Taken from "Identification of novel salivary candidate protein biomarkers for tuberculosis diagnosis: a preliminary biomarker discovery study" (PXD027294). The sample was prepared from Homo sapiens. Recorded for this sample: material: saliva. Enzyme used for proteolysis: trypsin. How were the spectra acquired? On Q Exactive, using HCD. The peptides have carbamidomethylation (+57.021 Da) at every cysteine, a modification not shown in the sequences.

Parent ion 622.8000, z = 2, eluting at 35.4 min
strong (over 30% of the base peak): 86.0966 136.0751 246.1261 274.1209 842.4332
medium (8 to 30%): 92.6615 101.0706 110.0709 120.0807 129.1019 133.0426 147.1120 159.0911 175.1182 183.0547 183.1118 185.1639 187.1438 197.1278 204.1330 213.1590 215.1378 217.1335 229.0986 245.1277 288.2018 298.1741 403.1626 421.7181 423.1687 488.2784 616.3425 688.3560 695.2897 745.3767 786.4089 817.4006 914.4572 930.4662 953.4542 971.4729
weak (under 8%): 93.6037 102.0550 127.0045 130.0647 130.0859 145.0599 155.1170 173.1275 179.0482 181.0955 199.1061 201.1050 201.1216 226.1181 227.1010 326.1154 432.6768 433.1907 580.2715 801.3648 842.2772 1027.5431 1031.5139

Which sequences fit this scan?
CLEPEGAAELR, probability 0.99

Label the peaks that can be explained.
175.1182 -> y1, 288.2018 -> y2, 488.2784 -> y4, 616.3425 -> y6, 745.3767 -> y7, 842.4332 -> y8, 421.7181 -> y8++, 971.4729 -> y9, 274.1209 -> b2, 403.1626 -> b3, 133.0426 -> a1, 246.1261 -> a2, 199.1061 -> internal EP-CO, 227.1010 -> internal EP, 86.0966 -> immonium L/I, 102.0550 -> immonium E

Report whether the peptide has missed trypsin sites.
There are none.